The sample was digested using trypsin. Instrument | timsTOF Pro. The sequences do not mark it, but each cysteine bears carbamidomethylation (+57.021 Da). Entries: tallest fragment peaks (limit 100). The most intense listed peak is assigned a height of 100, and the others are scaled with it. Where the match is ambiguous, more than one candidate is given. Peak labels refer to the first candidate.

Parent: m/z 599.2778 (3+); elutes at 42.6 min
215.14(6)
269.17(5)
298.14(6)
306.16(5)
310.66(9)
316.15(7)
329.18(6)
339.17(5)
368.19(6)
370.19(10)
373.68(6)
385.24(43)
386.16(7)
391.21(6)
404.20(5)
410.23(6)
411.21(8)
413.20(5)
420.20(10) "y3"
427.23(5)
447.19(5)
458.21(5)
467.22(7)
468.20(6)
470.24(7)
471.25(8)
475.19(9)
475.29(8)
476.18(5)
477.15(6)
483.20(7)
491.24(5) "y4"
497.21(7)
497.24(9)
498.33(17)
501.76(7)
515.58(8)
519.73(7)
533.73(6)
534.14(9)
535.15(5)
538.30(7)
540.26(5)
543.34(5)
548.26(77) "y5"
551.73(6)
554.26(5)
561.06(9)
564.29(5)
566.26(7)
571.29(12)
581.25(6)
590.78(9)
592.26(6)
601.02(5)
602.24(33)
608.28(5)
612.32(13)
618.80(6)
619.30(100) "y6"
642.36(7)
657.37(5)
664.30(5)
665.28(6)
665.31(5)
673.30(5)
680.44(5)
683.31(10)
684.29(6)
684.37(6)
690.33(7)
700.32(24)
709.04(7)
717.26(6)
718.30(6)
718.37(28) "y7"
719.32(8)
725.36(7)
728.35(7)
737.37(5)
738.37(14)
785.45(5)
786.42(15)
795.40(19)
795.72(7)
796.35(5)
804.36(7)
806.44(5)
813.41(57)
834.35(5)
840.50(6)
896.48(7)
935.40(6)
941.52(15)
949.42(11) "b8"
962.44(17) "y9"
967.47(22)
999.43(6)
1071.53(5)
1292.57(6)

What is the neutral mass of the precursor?
First m/z − 1.00728, then × 3: 1794.812 Da.

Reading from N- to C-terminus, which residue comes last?
R = arginine.

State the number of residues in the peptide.
16 residues long.

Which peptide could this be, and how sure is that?
- ELSFEEVDEVAGANMR | 99%

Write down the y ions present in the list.
y3, y4, y5, y6, y7 and y9.

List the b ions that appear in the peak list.
b8.

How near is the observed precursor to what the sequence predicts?
With a calculated m/z of 599.2771, the error comes to +1.2 ppm.

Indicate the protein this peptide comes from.
Killing protein CdzC (cdzC, A0A0H3IXM9), residues 10 to 25.